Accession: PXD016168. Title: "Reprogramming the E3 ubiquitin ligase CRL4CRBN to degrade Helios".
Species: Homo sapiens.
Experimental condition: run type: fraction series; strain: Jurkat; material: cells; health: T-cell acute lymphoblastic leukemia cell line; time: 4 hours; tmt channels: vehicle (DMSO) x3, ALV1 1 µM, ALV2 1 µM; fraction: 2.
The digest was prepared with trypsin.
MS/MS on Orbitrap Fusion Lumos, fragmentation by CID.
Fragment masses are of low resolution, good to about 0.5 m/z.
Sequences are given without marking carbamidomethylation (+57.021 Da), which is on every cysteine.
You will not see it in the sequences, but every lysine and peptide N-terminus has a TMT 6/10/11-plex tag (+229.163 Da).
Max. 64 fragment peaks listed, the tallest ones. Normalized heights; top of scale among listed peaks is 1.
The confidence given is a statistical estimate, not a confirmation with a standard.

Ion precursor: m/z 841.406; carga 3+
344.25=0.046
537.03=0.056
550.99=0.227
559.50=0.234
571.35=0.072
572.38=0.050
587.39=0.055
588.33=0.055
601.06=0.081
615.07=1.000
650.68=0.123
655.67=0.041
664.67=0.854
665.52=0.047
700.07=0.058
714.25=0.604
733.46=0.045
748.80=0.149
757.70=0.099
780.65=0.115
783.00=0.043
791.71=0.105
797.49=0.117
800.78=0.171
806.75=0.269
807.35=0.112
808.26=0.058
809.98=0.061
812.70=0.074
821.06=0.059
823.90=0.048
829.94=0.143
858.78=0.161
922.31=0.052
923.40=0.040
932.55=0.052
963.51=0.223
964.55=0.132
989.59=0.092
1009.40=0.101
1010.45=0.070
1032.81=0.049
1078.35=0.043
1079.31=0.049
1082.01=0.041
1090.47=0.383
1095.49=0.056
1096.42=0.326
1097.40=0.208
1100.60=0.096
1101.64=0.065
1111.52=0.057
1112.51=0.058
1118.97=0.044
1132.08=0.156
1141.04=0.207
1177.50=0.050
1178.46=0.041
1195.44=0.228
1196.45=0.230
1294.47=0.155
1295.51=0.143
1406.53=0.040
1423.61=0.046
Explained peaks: y3 +THS 344.25; y7 807.35; y8 +D 922.31; y9 +S 1009.40; y10 +S 1096.42; y11 +V 1195.44; y12 +V 1294.47; y14(2+) +HQ 780.65; y20(2+) 1118.97; b5 733.46; b7 +TE 963.51; b8 +H 1100.60; b8(2+) 550.99; b9(2+) +Q 615.07; b10(2+) +V 664.67; b11(2+) +V 714.25; b12(2+) +S 757.70; b14(2+) +SD 858.78; b18(2+) 1090.47; b19(2+) +T 1141.04; b20(3+) +H 806.75; y10-H2O 1078.35; y11-H2O 1177.50; y7 isotope 808.26; b7 isotope 964.55; y9 isotope 1010.45; y10 isotope 1097.40; b8 isotope 1101.64; y12 isotope 1295.51
Interpretation: GILGYTEHQVVSSDFNSDTHS
Certainty: near certain, 99%
Next best: -
Formula: C106[13C]4H165N28[15N]O39
Bonds covered: 13 of 20
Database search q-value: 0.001
Organism: Homo sapiens
Order taken from the database: I2-Y5, T6-E7, F15-D18